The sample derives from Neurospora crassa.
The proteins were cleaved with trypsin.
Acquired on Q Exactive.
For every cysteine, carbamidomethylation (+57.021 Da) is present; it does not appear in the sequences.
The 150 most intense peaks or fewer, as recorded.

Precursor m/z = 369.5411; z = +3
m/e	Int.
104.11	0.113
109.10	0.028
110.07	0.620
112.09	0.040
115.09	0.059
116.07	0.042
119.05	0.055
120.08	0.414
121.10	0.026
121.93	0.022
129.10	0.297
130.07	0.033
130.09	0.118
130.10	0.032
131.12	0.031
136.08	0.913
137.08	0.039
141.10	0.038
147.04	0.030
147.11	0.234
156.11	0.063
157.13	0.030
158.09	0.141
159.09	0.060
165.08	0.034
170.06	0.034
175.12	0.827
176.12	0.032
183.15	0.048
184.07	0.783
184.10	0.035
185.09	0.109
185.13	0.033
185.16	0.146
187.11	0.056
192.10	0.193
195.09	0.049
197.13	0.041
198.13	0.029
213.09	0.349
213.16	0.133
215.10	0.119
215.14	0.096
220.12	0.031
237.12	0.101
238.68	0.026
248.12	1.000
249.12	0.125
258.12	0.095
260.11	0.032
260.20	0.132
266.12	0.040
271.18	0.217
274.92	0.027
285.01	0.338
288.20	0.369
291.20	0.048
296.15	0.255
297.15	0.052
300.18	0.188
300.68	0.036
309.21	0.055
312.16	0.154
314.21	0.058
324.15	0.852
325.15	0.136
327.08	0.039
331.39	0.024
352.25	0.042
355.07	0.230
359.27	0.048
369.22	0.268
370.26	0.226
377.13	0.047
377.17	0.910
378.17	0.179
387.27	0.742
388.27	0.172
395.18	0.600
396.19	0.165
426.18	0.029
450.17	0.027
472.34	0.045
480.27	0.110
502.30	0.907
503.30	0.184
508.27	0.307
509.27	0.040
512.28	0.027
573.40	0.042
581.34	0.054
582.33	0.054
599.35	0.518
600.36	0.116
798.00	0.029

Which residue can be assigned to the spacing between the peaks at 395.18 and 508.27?
The spacing of 113.09 matches leucine or isoleucine (L/I), whose residue mass is 113.08.

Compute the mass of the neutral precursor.
1105.601 Da [(m/z − 1.00728) × 3].

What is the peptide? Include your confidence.
1. HWALPDVLR - 99%

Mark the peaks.
175.12 y1, 288.20 y2, 387.27 y3, 502.30 y4, 599.35 y5, 300.18 y5++, 324.15 b2, 395.18 b3, 508.27 b4, 158.09 y1-NH3, 271.18 y2-NH3, 581.34 y5-H2O, 582.33 y5-NH3, 377.17 b3-H2O, 296.15 a2, 480.27 a4, 157.13 int(AL-CO), 185.09 int(PD-CO), 185.13 int(AL), 185.16 int(VL-CO), 187.11 int(DV-CO), 213.09 int(PD), 213.16 int(VL), 215.10 int(DV), 258.12 int(WA), 312.16 int(PDV), 110.07 H immonium, 112.09 R-NH3 immonium, 159.09 W immonium, 176.12 y1 M+1, 297.15 a2 M+1, 300.68 y5++ M+1, 325.15 b2 M+1, 378.17 b3-H2O M+1, 388.27 y3 M+1, 396.19 b3 M+1, 503.30 y4 M+1, 509.27 b4 M+1, 600.36 y5 M+1

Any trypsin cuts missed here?
No site was missed.

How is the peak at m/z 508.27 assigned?
For m/z 508.27, the assignment is b4: the first 4 residues (HWAL), charge 1+.

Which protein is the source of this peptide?
non-specific serine/threonine protein kinase (NCU09202, V5IR68), residues 497 to 505.

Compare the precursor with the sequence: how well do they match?
A theoretical m/z of 369.5417 puts the error at -1.6 ppm.